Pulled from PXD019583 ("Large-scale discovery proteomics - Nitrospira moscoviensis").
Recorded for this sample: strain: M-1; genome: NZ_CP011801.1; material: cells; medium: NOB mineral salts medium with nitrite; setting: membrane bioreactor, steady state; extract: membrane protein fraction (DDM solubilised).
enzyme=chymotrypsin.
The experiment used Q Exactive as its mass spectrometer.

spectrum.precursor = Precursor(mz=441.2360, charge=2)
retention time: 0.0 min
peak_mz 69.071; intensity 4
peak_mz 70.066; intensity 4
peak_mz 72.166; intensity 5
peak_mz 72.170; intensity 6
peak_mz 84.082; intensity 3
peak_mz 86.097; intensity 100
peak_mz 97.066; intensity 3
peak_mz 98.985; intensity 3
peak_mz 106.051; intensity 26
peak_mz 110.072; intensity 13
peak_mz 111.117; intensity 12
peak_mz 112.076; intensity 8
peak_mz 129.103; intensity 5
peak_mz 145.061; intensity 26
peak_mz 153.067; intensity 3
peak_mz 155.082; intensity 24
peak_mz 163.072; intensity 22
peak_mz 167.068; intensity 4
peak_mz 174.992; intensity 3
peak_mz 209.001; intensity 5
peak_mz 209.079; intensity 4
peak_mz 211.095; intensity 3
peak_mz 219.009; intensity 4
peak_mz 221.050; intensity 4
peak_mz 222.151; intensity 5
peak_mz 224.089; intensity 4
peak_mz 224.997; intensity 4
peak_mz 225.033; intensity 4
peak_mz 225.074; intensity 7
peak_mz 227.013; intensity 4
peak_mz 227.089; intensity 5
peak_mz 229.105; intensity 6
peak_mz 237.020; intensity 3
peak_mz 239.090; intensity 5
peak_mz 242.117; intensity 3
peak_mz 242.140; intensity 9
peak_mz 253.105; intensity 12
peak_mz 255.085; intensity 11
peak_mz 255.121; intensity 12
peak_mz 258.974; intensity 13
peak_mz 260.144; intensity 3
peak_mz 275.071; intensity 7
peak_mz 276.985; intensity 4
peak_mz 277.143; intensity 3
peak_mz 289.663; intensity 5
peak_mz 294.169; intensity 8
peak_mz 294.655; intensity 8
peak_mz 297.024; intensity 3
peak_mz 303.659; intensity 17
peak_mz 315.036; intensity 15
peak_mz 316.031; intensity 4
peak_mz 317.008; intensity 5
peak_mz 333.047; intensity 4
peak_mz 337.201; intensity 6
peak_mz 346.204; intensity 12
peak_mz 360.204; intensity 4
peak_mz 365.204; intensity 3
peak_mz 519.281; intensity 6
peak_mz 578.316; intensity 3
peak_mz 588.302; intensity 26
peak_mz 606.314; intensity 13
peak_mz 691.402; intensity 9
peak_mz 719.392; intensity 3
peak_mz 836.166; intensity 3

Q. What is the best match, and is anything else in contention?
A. HRAPGSIGS - confident

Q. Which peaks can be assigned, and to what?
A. 70.066 (Imm-P); 86.097 (Imm-L/I); 106.051 (y1); 110.072 (Imm-H); 145.061 (y2-H2O); 155.082 (int PG); 163.072 (y2); 242.117 (int PGS); 260.144 (b5²⁺); 277.143 (b2-NH3); 294.169 (b2); 294.655 (b6-H2O²⁺); 303.659 (b6²⁺); 360.204 (b7²⁺); 365.204 (b3); 519.281 (b5); 578.316 (a6); 588.302 (y7); 606.314 (b6); 691.402 (a7); 719.392 (b7)

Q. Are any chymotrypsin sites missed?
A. Zero missed sites.